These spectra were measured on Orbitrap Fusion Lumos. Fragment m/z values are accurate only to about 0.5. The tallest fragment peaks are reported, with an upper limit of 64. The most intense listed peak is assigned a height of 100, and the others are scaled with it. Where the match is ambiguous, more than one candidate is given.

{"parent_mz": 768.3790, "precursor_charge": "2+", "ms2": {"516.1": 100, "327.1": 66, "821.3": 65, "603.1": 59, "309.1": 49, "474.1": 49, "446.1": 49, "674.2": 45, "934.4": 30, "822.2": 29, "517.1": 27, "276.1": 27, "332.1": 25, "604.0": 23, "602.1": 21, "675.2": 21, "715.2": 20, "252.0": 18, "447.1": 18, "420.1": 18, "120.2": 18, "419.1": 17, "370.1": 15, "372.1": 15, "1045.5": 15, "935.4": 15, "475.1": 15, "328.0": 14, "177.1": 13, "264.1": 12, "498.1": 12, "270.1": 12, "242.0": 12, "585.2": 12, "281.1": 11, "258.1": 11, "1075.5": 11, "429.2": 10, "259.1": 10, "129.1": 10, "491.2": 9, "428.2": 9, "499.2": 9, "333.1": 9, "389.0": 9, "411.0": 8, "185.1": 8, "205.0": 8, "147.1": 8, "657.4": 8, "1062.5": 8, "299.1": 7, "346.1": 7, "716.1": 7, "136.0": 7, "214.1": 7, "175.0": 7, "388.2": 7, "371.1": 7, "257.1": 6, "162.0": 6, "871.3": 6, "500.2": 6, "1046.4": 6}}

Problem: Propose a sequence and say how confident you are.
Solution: {"[Ammonia-loss]-QASGFQLFASPSGQK": 0.99}

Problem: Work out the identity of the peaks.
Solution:
516.1,y5
327.1,b4
821.3,y8
603.1,y6
309.1,b4-H2O
474.1,b5
446.1,a5
674.2,y7
934.4,y9
822.2,y8 isotope
517.1,y5 isotope
332.1,y3
604.0,y6 isotope
602.1,b6
675.2,y7 isotope
715.2,b7
252.0,b3-H2O
419.1,y4
1045.5,y10-NH3
935.4,y9 isotope
475.1,b5 isotope
498.1,y5-H2O
270.1,b3
242.0,a3
585.2,b6-NH3 or y6-H2O
258.1,y2-NH3
411.0,y8++
147.1,y1
1062.5,y10
299.1,a4
716.1,b7 isotope
257.1,y2-H2O
1046.4,y10-NH3 isotope

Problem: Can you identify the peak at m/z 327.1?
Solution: m/z 327.1 is identified as b4, representing the first 4 residues (QASG), charge 1+.

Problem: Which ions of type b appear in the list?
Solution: b3, b4, b5, b6 and b7.

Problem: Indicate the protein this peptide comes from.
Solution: Lactotransferrin (Ltf, P08071), residues 300 to 314.